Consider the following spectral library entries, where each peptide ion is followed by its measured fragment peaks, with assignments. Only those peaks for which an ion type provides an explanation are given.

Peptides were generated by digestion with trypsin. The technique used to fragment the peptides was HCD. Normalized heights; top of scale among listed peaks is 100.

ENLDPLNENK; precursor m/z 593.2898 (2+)
-----
  peak 129.102 I=36 <y1-H2O>
  peak 130.087 I=8 <y1-NH3>
  peak 147.113 I=14 <y1>
  peak 183.149 I=8 <internal PL-CO>
  peak 200.141 I=4 <internal NL-CO>
  peak 211.144 I=4 <internal PL>
  peak 216.099 I=6 <a2>
  peak 226.083 I=38 <b2-H2O>
  peak 228.135 I=4 <internal NL>
  peak 229.118 I=10 <internal LD>
  peak 244.092 I=43 <b2>
  peak 261.156 I=18 <y2>
  peak 325.187 I=9 <internal PLN>
  peak 339.165 I=13 <b3-H2O>
  peak 357.693 I=14 <y6 2+>
  peak 372.187 I=7 <y3-H2O>
  peak 487.210 I=6 <y4-NH3>
  peak 504.241 I=21 <y4>
  peak 569.255 I=8 <b5>
  peak 696.368 I=4 <y6-H2O>
  peak 697.358 I=12 <y6-NH3>
  peak 714.376 I=100 <y6>
  peak 829.407 I=19 <y7>
  peak 942.486 I=10 <y8>
-----
ID confidence: 99%

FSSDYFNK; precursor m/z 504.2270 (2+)
-----
  peak 120.081 I=100 <immonium F>
  peak 129.102 I=19 <y1-H2O>
  peak 130.086 I=9 <y1-NH3>
  peak 136.075 I=14 <immonium Y>
  peak 147.112 I=5 <y1>
  peak 207.113 I=34 <a2>
  peak 244.129 I=6 <y2-NH3>
  peak 261.155 I=8 <y2>
  peak 408.227 I=8 <y3>
  peak 571.291 I=6 <y4>
  peak 773.341 I=12 <y6>
  peak 860.380 I=15 <y7>
-----
ID confidence: 99%

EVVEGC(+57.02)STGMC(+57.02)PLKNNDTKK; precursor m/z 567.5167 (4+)
-----
  peak 201.125 I=44 <a2>
  peak 229.118 I=24 <b2>
  peak 286.141 I=9 <internal VEG>
  peak 310.174 I=7 <b3-H2O>
  peak 376.257 I=15 <y3>
  peak 457.235 I=12 <b4>
  peak 529.304 I=15 <y9 2+>
  peak 563.258 I=100 <prec-NH3 4+>
  peak 609.315 I=21 <y10 2+>
  peak 703.348 I=25 <y12 2+>
  peak 719.363 I=14 <y6>
  peak 753.873 I=16 <y13 2+>
  peak 797.387 I=19 <y14 2+>
  peak 1057.598 I=26 <y9>
-----
ID confidence: 99%

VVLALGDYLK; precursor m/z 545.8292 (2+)
-----
  peak 129.103 I=8 <y1-H2O>
  peak 130.086 I=10 <y1-NH3>
  peak 136.076 I=33 <immonium Y>
  peak 147.113 I=15 <y1>
  peak 157.134 I=10 <internal LA-CO>
  peak 171.149 I=100 <a2>
  peak 185.127 I=12 <internal LA>
  peak 199.144 I=49 <b2>
  peak 260.196 I=7 <y2>
  peak 286.140 I=11 <internal LGD>
  peak 423.258 I=14 <y3>
  peak 595.303 I=20 <y5>
  peak 708.391 I=24 <y6>
  peak 779.426 I=34 <y7>
  peak 892.504 I=40 <y8>
-----
ID confidence: 99%